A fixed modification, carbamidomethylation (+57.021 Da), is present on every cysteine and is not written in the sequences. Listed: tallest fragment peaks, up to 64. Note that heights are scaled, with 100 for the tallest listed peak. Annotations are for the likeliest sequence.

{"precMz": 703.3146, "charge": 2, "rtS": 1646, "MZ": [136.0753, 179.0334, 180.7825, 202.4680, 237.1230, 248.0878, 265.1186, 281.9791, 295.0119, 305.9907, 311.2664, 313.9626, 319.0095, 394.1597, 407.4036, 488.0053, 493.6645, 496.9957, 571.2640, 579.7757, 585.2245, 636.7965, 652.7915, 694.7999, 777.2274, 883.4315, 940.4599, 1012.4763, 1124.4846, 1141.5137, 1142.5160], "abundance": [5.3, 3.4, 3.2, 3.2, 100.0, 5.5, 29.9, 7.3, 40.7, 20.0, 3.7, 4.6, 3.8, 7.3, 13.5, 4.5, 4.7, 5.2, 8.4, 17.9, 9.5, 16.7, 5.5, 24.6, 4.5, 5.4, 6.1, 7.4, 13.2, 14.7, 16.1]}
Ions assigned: [(248.0878, "y2"), (585.2245, "y5"), (883.4315, "y8"), (1012.4763, "y9"), (1141.5137, "y10"), (571.2640, "y10^2"), (652.7915, "y11^2"), (265.1186, "b2"), (394.1597, "b3"), (579.7757, "b10^2"), (636.7965, "b11^2"), (1124.4846, "y10-NH3"), (940.4599, "b8-H2O"), (237.1230, "a2"), (694.7999, "precursor-NH3^2"), (136.0753, "immonium Y"), (1142.5160, "y10 iso1")]
Top candidate: TYEEGLKHEANN[Deamidated]
Conf.: 0.90
Could also be: TYEEGLKHEAN[Deamidated]N (confidence 0.10)
Modifications: deamidation on N12; Theoretical neutral mass: 1404.6157 Da; Precursor error: -0.8 ppm; Bond coverage: 7 of 11; Protein match: Stress-induced-phosphoprotein 1 (STIP1, P31948); Position in protein: 94-105; Neutral mass: 1404.615 Da

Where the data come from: Material from Homo sapiens was analysed. Fragmentation type: HCD.